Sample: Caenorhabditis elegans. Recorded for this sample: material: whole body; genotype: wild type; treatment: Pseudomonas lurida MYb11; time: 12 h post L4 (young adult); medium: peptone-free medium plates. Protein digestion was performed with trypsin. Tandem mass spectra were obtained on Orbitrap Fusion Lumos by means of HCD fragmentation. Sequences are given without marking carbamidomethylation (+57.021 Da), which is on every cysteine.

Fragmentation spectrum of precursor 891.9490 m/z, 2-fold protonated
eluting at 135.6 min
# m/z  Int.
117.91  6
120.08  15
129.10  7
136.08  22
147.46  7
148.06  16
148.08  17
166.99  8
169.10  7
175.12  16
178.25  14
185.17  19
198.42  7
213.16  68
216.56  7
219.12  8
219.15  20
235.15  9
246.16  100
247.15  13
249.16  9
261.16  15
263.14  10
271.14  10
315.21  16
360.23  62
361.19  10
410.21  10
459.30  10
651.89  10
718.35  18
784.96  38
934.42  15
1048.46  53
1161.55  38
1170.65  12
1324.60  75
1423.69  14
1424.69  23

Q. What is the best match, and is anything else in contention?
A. VLFVYINTDVEEN(deam)AR, probability 0.99

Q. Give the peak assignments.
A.
246.16 y2
1324.60 y11
213.16 b2
360.23 b3
1048.46 y9
1161.55 y10
1424.69 y12 M+1
136.08 Imm-Y
219.15 internal-FV-CO
185.17 a2
718.35 y6
175.12 y1
934.42 y8
261.16 internal-LF
120.08 Imm-F
1423.69 y12
247.15 internal-FV
410.21 internal-FVY
263.14 internal-VY
459.30 b4
361.19 y3
235.15 internal-VY-CO

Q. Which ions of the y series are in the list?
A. y1, y2, y3, y6, y8, y9, y10, y11 and y12.

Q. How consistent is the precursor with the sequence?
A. Calculated m/z 891.9491 implies an error of -0.1 ppm.

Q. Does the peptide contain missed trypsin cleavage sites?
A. Missed cleavages: none.

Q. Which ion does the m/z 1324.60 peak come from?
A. For m/z 1324.60, the assignment is y11: the last 11 residues (YINTDVEENAR), charge 1+.